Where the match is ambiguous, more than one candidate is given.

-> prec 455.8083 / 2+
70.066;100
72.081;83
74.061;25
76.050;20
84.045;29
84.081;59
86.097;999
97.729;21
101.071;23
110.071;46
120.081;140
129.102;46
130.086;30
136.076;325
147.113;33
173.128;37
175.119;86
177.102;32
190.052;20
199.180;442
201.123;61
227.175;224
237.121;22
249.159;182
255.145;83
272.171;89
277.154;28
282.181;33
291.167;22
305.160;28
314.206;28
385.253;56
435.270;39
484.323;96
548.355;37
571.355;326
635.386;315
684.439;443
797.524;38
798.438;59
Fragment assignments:
y1	175.119
y2	272.171
y3	385.253
y4	484.323
y5	571.355
y6	684.439
y7	797.524
b2	227.175
y2-17	255.145
a2	199.180
internal LS-28	173.128
internal LS	201.123
internal LLS	314.206
immonium P	70.066
immonium V	72.081
immonium L/I	86.097
Best hit: LLLSVLPR - 99%
PTMs: none
Monoisotopic mass: 909.6011 Da
Precursor error: +1.0 ppm
Explained intensity: 66%
Cleavages seen: 7 of 7
Protein match: Adenylate cyclase type 5 (Adcy5, P84309)
Residues: 432-439
Protein's organism: Mus musculus
Observed mass: 909.602 Da

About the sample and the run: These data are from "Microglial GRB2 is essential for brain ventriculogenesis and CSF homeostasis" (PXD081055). Species of origin: Mus musculus. The sample: material: whole brain; genotype: wild type (Grb2 fl/fl control). The enzyme used for digestion was trypsin. Mass spectrometer Q Exactive Plus, fragmentation HCD.